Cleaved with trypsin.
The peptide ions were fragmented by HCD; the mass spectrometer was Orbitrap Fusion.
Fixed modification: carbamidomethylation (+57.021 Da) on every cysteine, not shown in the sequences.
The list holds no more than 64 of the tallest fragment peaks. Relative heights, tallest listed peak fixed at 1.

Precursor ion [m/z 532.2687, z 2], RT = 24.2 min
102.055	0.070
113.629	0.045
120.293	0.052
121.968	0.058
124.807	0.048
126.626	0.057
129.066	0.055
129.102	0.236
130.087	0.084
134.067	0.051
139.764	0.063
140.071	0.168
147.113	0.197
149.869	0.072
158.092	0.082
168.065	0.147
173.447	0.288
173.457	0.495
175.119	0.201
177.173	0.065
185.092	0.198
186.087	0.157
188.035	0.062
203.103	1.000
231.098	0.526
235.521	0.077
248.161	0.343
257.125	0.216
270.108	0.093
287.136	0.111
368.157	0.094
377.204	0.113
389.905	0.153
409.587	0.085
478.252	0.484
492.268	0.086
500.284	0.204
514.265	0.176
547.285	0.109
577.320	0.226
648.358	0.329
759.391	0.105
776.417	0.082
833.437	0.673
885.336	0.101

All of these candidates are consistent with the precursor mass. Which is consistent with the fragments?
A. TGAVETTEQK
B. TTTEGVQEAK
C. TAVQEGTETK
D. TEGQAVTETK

Answer: D (TEGQAVTETK).

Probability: 99%
What each peak is: 102.055 [Imm-E], 129.102 [y1-H2O], 130.087 [y1-NH3], 147.113 [y1], 158.092 [internal GQ-CO], 186.087 [internal GQ], 203.103 [a2], 231.098 [b2], 248.161 [y2], 257.125 [internal GQA], 270.108 [b3-H2O], 377.204 [y3], 478.252 [y4], 577.320 [y5], 648.358 [y6], 759.391 [y7-NH3], 776.417 [y7], 833.437 [y8]